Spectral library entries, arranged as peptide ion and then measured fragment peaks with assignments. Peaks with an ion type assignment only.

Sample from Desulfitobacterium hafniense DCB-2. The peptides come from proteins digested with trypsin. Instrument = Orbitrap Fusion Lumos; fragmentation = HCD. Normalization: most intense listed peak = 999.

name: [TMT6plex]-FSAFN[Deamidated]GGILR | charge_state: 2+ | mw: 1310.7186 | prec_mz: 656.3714
Product m/z	abundance	label
120.081	92	F immonium
158.093	90	y1-NH3+
173.056	24	int N[Deamidated]G
175.120	388	y1+
228.135	65	int GGI
230.079	38	int N[Deamidated]GG
230.171	435	intact tag
271.178	146	y2-NH3+
288.204	58	y2+
349.246	89	a1+
377.241	166	b1+
464.273	113	b2+
498.306	36	y5-NH3+
507.315	76	a3+
515.333	999	y5+
517.301	34	b3-H2O+
535.311	229	b3+
613.332	48	y6-NH3+
630.360	145	y6+
654.385	57	a4+
682.380	136	b4+
777.423	53	y7+
797.408	332	b5+
848.470	52	y8+
854.431	81	b6+
883.455	44	a7+
911.450	363	b7+
935.502	103	y9+
996.538	101	a8+
1024.535	126	b8+
//
Conf.: 99%

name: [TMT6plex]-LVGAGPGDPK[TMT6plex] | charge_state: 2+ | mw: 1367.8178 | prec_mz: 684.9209
Product m/z	abundance	label
230.171	801	intact tag
270.110	53	int PGD
315.261	205	a1+
327.132	28	int GPGD
343.256	314	b1+
376.278	171	y1+
414.330	51	a2+
442.325	192	b2+
473.331	999	y2+
499.347	170	b3+
542.390	77	a4+
570.384	127	b4+
627.406	96	b5+
645.379	19	y4+
742.432	49	y5+
781.479	23	b7+
799.455	37	y6+
896.507	252	b8+
927.511	63	y8+
1026.584	29	y9+
//
Conf.: 99%

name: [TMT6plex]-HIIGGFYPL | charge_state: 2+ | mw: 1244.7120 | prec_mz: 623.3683
Product m/z	abundance	label
110.072	29	H immonium
120.081	185	F immonium
136.076	336	Y immonium
229.156	999	y2+
230.172	196	intact tag
325.714	24	b4++
339.237	124	a1+
354.226	61	b5++
367.232	546	b1+
452.322	100	a2+
480.317	443	b2+
593.401	217	b3+
650.423	87	b4+
679.450	35	a5+
707.445	404	b5+
826.520	375	a6+
854.515	279	b6+
989.584	150	a7+
1017.579	62	b7+
//
Conf.: 98%

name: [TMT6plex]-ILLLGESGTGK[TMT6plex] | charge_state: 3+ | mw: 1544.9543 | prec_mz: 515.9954
Product m/z	abundance	label
102.055	153	E immonium
141.067	54	int GT-H2O
159.077	82	int GT
187.072	132	int GE
230.171	591	intact tag
287.183	240	y4-H2O++
315.261	181	a1+
330.699	95	y5-H2O++
343.256	474	b1+
376.278	268	y1+
433.300	645	y2+
456.341	630	b2+
534.348	163	y3+
541.431	54	a3+
569.426	999	b3+
573.361	140	y4-H2O+
591.370	225	y4+
660.392	175	y5-H2O+
678.403	142	y5+
682.510	322	b4+
739.532	412	b5+
840.580	68	a6+
846.457	80	y7-H2O+
868.576	164	b6+
//
Conf.: 90%

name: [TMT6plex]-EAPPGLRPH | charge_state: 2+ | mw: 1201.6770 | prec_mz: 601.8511
Product m/z	abundance	label
110.072	386	H immonium
156.078	607	y1+
230.172	999	intact tag
235.121	511	y2-H2O+
252.136	156	int PPG
253.131	707	y2+
331.221	498	a1+
359.216	915	b1+
365.223	160	int PPGL
402.258	377	a2+
430.253	727	b2+
475.789	480	b7++
527.307	227	b3+
676.393	318	y6+
681.382	439	b5+
756.420	147	y7-NH3+
773.447	779	y7+
794.469	232	b6+
844.484	532	y8+
933.542	337	b7-NH3+
//
Conf.: 99%

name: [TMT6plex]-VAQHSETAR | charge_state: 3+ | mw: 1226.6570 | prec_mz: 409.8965
Product m/z	abundance	label
101.072	26	Q immonium
110.072	999	H immonium
112.088	49	R-NH3 immonium
145.098	42	int TA-CO
158.093	135	y1-NH3+
173.093	76	int TA
175.120	284	y1+
189.088	60	int SE-CO
217.083	78	int SE
229.131	97	y2-NH3+
230.172	211	intact tag
246.158	75	y2+
300.121	57	int SET-H2O
301.246	148	a1+
318.132	32	int SET
329.241	333	b1+
330.179	68	y3-NH3+
341.669	38	y6-H2O++
347.206	178	y3+
350.674	44	y6++
372.284	65	a2+
376.719	35	b5++
400.279	503	b2+
458.238	53	y4-H2O+
476.250	137	y4+
500.344	153	a3+
528.339	393	b3+
545.270	69	y5-H2O+
563.282	415	y5+
682.330	43	y6-H2O+
700.342	75	y6+
//
Conf.: 99%